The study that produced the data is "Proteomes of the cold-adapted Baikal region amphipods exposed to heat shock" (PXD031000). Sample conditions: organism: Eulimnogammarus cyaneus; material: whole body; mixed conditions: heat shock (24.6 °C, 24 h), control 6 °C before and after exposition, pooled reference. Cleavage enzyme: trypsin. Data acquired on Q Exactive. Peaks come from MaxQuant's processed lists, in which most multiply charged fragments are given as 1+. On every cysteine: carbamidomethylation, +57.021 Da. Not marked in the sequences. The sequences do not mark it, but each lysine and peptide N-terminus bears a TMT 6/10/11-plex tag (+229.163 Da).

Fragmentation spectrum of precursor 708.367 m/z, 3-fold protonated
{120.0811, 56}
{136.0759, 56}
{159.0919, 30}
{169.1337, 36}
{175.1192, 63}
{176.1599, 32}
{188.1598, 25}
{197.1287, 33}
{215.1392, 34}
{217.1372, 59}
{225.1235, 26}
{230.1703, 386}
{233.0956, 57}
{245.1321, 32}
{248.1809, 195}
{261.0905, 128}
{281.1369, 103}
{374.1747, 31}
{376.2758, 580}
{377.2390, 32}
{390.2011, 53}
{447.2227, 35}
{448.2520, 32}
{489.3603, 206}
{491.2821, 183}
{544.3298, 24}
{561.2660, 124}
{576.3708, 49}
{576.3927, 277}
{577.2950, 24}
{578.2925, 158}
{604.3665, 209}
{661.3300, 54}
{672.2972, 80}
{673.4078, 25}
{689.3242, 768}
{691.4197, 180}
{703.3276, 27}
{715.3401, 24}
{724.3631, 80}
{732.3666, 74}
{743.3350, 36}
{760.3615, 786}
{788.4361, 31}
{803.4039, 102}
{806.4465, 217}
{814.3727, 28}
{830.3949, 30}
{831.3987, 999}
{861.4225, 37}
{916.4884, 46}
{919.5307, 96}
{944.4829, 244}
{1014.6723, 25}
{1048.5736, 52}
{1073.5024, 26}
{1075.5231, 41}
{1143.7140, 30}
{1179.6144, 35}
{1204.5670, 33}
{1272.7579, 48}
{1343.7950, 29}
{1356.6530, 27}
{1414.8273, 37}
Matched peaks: 376.2758 -> y1 +K, 489.3603 -> y2 +L, 576.3927 -> y3 +S, 691.4197 -> y4 +D, 806.4465 -> y5 +D, 919.5307 -> y6 +L, 1048.5736 -> y7 +E, 1179.6144 -> y8 +M, 390.2011 -> b1 +C, 447.2227 -> b2 +G, 561.2660 -> b3 +N, 689.3242 -> b4 +Q, 760.3615 -> b5 +A, 831.3987 -> b6 +A, 944.4829 -> b7 +L, 1075.5231 -> b8 +M, 1204.5670 -> b9 +E, 673.4078 -> y4-H2O, 788.4361 -> y5-H2O, 672.2972 -> b4-NH3, 743.3350 -> b5-NH3, 814.3727 -> b6-NH3, 661.3300 -> a4, 732.3666 -> a5, 803.4039 -> a6, 916.4884 -> a7, 217.1372 -> LM-CO internal, 233.0956 -> ME-CO internal, 245.1321 -> LM internal, 261.0905 -> ME internal, 374.1747 -> LME internal, 230.1703 -> whole tag
Proposed peptides: {"CGNQAALMELDDSLK": "95%"}
Modifications: only the fixed ones | Bonds covered: 14 of 14 | Observed mass: 2122.079 Da